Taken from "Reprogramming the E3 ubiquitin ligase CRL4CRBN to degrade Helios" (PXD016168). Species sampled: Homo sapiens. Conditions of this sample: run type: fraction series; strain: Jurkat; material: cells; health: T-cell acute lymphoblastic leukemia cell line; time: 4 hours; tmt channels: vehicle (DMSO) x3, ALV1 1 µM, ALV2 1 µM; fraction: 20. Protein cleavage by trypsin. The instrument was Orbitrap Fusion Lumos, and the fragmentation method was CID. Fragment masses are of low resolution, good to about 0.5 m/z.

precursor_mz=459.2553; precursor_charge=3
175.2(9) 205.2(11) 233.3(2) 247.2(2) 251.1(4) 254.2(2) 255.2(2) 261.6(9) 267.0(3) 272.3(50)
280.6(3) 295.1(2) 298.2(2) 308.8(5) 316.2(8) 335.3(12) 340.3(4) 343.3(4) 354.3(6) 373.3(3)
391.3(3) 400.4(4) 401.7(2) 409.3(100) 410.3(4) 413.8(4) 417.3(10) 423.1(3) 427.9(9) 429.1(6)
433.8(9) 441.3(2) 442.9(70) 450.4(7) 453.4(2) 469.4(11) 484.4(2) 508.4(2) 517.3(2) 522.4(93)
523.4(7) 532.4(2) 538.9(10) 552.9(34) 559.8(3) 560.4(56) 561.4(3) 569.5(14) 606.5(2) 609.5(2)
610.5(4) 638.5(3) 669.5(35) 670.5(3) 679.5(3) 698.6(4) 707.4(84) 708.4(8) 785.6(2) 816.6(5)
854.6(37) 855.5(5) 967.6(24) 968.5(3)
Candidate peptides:
* (+229.16)-IGC(+57.02)FFLHPR | 99%
Mods: a TMT 6/10/11-plex tag on the N-terminus and carbamidomethylation on C3
Elemental formula: C62[13C]4H99N16[15N]O13S
Theoretical neutral mass: 1374.7434 Da
Explained intensity: 74%
Cleavages seen: 8 of 8
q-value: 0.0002
From protein: E3 SUMO-protein ligase ZNF451 (ZNF451, Q9Y4E5)
Annotated peaks: 175.2 -> y1 | 205.2 -> y3 2+ | 254.2 -> y2-H2O | 261.6 -> y4 2+ | 272.3 -> y2 | 335.3 -> y5 2+ | 343.3 -> b1 | 354.3 -> b4 2+ | 391.3 -> y3-H2O | 400.4 -> b2 | 409.3 -> y3 | 410.3 -> y3 13C | 427.9 -> b5 2+ | 522.4 -> y4 | 523.4 -> y4 13C | 532.4 -> a3 | 552.9 -> b7 2+ | 560.4 -> b3 | 561.4 -> b3 13C | 669.5 -> y5 | 670.5 -> y5 13C | 707.4 -> b4 | 708.4 -> b4 13C | 816.6 -> y6 | 854.6 -> b5 | 855.5 -> b5 13C | 967.6 -> b6 | 968.5 -> b6 13C